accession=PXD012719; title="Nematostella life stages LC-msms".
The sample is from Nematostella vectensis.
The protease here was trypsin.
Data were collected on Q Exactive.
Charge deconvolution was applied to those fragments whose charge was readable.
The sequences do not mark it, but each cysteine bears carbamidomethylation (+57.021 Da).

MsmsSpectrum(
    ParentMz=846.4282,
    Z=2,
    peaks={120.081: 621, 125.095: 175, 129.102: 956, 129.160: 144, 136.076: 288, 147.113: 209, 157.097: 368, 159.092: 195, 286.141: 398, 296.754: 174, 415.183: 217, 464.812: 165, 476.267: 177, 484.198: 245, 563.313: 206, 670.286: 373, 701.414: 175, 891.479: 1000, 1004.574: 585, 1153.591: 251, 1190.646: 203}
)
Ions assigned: a1 129.10 | y1 147.11 | b1 157.10 | W immonium 159.09 | b2 286.14 | b3 415.18 | y4 476.27 | b4-H2O 484.20 | y5 563.31 | b5-H2O 670.29 | y8 891.48 | y9 1004.57 | y10 1190.65
Leading candidate: [+43.0058]-IEESWITNLSDLTK, probable
PTMs: carbamylation on the N-terminus | Chemical formula: C74H118N18O27 | Theoretical neutral mass: 1690.8414 Da | Intensity explained: 72% | Backbone bonds with an ion: 9 of 13 | Organism: Nematostella vectensis | Measured neutral mass: 1690.842 Da | Residues the ladder does not order: T7-L9, D11-T13